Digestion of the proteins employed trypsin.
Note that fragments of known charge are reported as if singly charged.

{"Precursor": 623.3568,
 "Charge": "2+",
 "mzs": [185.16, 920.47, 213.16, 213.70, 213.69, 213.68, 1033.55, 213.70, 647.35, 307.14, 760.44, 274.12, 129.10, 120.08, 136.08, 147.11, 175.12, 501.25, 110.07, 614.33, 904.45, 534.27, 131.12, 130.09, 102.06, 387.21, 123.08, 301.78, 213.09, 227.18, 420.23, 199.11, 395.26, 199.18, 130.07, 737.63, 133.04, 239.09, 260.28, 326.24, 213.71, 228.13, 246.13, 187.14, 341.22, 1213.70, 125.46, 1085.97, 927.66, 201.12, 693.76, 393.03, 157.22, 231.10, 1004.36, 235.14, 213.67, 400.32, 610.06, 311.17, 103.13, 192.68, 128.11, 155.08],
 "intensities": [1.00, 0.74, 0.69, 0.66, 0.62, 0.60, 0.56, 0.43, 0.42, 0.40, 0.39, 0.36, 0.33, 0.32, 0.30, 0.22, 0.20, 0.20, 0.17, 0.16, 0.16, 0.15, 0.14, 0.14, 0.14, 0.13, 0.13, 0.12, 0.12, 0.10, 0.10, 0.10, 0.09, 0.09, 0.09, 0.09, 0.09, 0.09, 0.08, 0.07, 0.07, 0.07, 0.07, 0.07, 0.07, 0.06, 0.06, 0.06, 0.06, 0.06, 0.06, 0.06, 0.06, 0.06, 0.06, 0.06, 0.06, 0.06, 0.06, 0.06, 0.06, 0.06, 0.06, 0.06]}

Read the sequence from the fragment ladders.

The precursor is at m/z 623.3568, its charge is 2+, and its neutral mass is 1244.699 Da.

The y ions, taken from the C-terminus, build up from water plus a proton (19.018):
y1 147.11: +128.09 = K
y2 307.14: +160.03 = C(+57.02)
y3 420.23: +113.09 = L/I
y4 534.27: +114.04 = N
y5 647.35: +113.08 = L/I
y6 760.44: +113.09 = L/I
y7 920.47: +160.03 = C(+57.02)
y8 1033.55: +113.08 = L/I
The gap from the last y ion to the whole peptide (MH+) is 212.16, which corresponds to a gap consistent with L/I + V

Take a proton (1.007) as the start and read the b series from the N-terminus:
b2 213.16: +212.15 = a gap consistent with L/I + V
b3 326.24: +113.08 = L/I

Result: <gap 212.15>LC[Carbamidomethyl]LLNLC[Carbamidomethyl]K, incomplete where a mass is shown. I and L are not distinguished.

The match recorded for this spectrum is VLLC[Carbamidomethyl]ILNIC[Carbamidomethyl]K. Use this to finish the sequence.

VL weighs 212.152, for the gap of 212.15.
The peptide's calculated mass is 1244.698 Da.

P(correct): 99%
Peak assignments: y1-H2O = 129.10, y1-NH3 = 130.09, immonium C(cam) = 133.04, y1 = 147.11, a2 = 185.16, b2 = 213.16, y2 = 307.14, b3 = 326.24, ILN internal = 341.22, LLC[Carbamidomethyl] internal = 387.21, y3 = 420.23, C[Carbamidomethyl]ILN internal = 501.25, y4 = 534.27, y5 = 647.35, y6 = 760.44, y7 = 920.47, y8 = 1033.55